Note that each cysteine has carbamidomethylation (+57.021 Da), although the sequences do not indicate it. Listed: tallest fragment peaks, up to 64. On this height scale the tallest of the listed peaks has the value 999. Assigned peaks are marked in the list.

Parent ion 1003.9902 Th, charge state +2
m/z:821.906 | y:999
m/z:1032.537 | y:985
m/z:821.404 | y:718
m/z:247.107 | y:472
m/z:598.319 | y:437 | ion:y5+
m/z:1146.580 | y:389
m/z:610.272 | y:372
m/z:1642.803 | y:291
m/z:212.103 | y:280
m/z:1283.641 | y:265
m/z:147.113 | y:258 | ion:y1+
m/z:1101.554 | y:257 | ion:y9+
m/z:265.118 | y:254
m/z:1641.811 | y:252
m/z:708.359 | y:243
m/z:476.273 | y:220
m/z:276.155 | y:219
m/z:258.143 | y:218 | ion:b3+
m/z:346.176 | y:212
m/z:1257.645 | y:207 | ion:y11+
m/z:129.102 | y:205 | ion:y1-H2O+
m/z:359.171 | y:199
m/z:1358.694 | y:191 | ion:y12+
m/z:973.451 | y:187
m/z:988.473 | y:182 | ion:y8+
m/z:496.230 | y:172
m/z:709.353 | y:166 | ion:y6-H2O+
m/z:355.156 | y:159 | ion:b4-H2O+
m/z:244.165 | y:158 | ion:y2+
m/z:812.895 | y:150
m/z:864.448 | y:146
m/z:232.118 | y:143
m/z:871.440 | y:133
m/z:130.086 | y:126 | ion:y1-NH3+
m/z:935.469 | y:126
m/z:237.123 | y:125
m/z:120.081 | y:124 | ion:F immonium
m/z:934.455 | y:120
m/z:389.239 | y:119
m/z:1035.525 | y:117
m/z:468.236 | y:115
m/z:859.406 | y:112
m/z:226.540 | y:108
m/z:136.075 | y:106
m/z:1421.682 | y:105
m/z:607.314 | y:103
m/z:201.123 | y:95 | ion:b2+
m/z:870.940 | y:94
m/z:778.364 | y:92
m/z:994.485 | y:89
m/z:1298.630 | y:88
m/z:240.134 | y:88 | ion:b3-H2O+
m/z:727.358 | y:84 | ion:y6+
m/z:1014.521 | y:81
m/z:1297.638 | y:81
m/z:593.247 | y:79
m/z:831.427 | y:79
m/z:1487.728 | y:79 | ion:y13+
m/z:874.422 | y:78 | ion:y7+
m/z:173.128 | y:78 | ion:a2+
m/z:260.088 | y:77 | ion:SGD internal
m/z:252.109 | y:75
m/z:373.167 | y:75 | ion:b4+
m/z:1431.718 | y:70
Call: LSGDFETGVINFEPQEPK
Posterior probability: 0.99
Modified residues: none
Formula: C90H135N21O31
Monoisotopic mass: 2005.9633 Da
Bond coverage: 13 of 17
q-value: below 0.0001
Protein match: Periplasmic protein involved in polysaccharide export (Ferpe_0100, H9U9R9)
Taxon: Fervidobacterium pennivorans
Peptide ends: one end was not made by the enzyme

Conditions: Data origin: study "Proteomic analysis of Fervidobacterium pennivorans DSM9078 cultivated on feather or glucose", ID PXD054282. The specimen is from Fervidobacterium pennivorans DSM 9078. Experimental condition: strain: DSM 9078; genome: CP003260. Protease used: trypsin. Instrument for these spectra: Orbitrap Exploris 480.